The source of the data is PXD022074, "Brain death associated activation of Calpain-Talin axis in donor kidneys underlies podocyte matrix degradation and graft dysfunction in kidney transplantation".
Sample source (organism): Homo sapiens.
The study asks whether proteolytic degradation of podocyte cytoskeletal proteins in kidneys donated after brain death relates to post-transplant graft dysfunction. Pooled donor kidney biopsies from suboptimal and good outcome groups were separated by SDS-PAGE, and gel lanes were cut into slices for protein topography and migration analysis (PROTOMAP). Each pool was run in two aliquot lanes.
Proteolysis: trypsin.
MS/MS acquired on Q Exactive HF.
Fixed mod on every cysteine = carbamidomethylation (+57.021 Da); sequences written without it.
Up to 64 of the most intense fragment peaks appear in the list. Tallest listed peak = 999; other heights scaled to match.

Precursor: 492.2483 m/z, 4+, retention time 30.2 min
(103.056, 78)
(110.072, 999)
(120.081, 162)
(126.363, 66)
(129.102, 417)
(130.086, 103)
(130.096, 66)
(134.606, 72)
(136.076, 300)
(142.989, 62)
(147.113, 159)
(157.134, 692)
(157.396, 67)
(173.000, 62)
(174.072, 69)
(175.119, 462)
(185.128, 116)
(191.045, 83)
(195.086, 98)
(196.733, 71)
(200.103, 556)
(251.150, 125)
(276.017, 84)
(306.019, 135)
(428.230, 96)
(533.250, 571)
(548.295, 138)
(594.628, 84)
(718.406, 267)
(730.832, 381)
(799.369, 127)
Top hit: ALALHGTCTGEHGIGMGKR [probable]
Modifications: only the fixed ones
Precursor mass error: -1.6 ppm
Intensity explained: 61%
Protein: Probable D-lactate dehydrogenase, mitochondrial (LDHD, Q86WU2)
Location: 455-473
Protein's organism: Homo sapiens
Order not fixed by the main ion series: A1-L2, A3-L4, G6-E11, G13-I14, G15-K18
Peak identities: 110.072 [immonium H], 157.134 [a2], 175.119 [y1], 185.128 [b2], 195.086 [HG internal], 251.150 [LH internal], 428.230 [y8²⁺], 533.250 [y15³⁺], 548.295 [y5], 594.628 [y17³⁺], 718.406 [y7], 730.832 [y14²⁺], 799.369 [y15²⁺]